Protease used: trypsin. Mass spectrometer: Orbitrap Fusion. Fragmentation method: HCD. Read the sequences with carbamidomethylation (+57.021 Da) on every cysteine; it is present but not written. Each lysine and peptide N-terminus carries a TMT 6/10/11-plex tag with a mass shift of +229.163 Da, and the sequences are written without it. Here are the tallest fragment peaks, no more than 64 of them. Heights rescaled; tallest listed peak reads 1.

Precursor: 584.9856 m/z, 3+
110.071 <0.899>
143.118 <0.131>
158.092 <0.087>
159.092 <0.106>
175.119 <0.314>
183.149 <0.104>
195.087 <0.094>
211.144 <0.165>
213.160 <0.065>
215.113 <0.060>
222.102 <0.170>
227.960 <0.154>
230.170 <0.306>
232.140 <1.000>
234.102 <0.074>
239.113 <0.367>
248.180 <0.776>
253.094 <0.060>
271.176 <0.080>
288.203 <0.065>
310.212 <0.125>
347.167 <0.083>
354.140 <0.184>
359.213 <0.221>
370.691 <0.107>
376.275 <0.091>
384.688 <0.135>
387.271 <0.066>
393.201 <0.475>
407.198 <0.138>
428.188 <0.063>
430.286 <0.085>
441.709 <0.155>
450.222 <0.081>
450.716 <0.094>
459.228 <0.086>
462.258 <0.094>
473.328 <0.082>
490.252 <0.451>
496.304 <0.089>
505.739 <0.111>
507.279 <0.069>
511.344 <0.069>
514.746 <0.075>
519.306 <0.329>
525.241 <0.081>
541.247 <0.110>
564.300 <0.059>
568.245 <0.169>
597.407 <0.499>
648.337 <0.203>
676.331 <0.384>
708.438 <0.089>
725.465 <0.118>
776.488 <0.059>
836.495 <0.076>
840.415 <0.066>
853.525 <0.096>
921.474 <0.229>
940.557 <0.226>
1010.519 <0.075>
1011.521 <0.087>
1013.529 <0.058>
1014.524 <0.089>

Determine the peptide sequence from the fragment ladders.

The precursor has m/z 584.9856 and charge 3+, which gives a neutral mass of 1751.935 Da.

y series, C-terminal end first, starting from the mass of water plus a proton (19.018):
y1 175.119: +156.101 = R
y2 288.203: +113.084 = L/I
y3 387.271: +99.068 = V
y5 597.407: +210.136 = maybe L/I + P; order not shown
y6 725.465: +128.058 = Q
y7 853.525: +128.060 = Q
y8 940.557: +87.032 = S
Last y -> MH+ (whole peptide): 812.39 = an unassigned stretch

b series | from N-terminus | start H+ (1.007):
b1 359.213: +358.206 = E with the terminal +229.16
b2 490.252: +131.039 = M
b3 676.331: +186.079 = W

Across the two ladders, b 676.331 to the complement of y 940.557: 137.06 = H

From these steps alone: EMWHSQQ(210.136 Da)VLR. Leu and Ile weigh the same, so both are written L.

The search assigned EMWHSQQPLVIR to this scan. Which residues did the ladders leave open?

210.136 = PL (calculated 210.137)
The peptide's calculated mass is 1751.934 Da.

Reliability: near certain, 99%
Peak assignments:
110.071: Imm-H
158.092: y1-NH3
159.092: Imm-W
175.119: y1
183.149: internal PL-CO
211.144: internal PL
213.160: internal LV
230.170: intact tag
271.176: y2-NH3
288.203: y2
310.212: internal PLV
359.213: b1
387.271: y3
407.198: b4 2+
441.709: b5-H2O 2+
450.716: b5 2+
462.258: a2
490.252: b2
505.739: b6-H2O 2+
514.746: b6 2+
597.407: y5
648.337: a3
676.331: b3
708.438: y6-NH3
725.465: y6
836.495: y7-NH3
853.525: y7
940.557: y8